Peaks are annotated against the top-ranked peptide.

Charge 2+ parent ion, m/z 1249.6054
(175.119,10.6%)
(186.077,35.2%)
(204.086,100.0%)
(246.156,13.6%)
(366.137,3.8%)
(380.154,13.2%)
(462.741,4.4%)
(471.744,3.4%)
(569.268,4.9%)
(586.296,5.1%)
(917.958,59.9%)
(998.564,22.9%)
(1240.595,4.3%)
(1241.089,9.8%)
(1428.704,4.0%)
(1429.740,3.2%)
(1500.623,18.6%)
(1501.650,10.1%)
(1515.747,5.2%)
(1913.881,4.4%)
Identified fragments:
917.958	y(16) 2+
998.564	y(9)
246.156	y(2)
175.119	y(1)
1241.089	prec-NH3 2+
1515.747	y(14)
586.296	y(5)
569.268	y(5)-NH3
1240.595	prec-H2O 2+
1428.704	y(13)
Putative peptide: SFNTVDYRSPMSDSVLLPNEAR
Conf.: fairly high, 90%
Modified residues: none
Bond coverage: 7 of 21
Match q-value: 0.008
Protein match: Reelin (DPMN_004902, A0A9D4RW06)
Protein positions: 926-947
Neutral mass: 2497.196 Da
Stretches of unproven order: S1-D6, Y7-R8, P10-D13, S14-L17, P18-E20

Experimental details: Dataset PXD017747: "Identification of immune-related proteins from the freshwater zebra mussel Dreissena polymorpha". Material from Dreissena polymorpha was analysed. For digestion, trypsin was used. Instrument = Q Exactive HF.